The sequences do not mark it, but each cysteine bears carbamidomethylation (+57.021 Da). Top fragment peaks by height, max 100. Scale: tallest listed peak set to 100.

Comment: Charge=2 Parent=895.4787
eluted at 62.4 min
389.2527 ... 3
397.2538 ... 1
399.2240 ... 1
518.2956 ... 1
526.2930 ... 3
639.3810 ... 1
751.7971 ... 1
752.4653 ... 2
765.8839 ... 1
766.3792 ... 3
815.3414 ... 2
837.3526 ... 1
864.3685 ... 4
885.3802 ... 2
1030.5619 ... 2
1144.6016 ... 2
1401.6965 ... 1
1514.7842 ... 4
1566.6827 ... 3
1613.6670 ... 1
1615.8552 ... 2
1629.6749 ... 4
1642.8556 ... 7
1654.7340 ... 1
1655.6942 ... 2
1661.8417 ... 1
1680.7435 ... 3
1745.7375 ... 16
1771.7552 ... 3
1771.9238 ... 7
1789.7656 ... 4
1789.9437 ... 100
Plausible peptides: {"FKLEQNYDLIEHLK": "99%"}
PTMs: none; Formula: C83H128N20O24; Theoretical neutral mass: 1788.9410 Da; Matched intensity: 68%; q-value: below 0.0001; Stretches of unproven order: Y7-D8, L13-K14
Peak identities: y3 +HLK = 397.2538 | y4 +E = 526.2930 | y5 +I = 639.3810 | y6 +L = 752.4653 | y8 +YD = 1030.5619 | y9 +N = 1144.6016 | y11 +EQ = 1401.6965 | y12 +L = 1514.7842 | y13 +K = 1642.8556 | b3 +FKL = 389.2527 | b4 +E = 518.2956 | b12++ = 765.8839 | prec = 1789.9437

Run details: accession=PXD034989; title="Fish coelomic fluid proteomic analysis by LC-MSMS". The protease here was trypsin. The instrument used was timsTOF Pro.